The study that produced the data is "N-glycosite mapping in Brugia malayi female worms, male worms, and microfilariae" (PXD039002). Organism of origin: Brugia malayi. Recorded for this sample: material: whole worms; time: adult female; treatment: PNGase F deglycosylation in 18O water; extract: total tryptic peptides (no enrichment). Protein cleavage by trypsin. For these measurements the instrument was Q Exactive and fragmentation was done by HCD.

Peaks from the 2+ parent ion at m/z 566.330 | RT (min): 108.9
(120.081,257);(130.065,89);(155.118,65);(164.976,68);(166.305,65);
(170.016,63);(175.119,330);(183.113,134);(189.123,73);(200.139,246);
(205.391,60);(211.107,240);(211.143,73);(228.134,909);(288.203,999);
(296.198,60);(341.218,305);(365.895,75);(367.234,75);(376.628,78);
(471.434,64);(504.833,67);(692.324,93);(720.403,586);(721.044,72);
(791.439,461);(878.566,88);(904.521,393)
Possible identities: {"INLAGLFDIR": "99%"}
Chemical formula: C52H86N14O14
Explained intensity: 78%
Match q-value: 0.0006
Protein match: non-specific serine/threonine protein kinase (bma-unc-22, A0A0K0JSP5)
Residues: 3462-3471
Neutral mass: 1130.645 Da
Fragment assignments: 120.081 (F immonium); 175.119 (y1); 200.139 (a2); 211.107 (b2-17); 228.134 (b2); 288.203 (y2); 341.218 (b3); 720.403 (y6); 791.439 (y7); 904.521 (y8)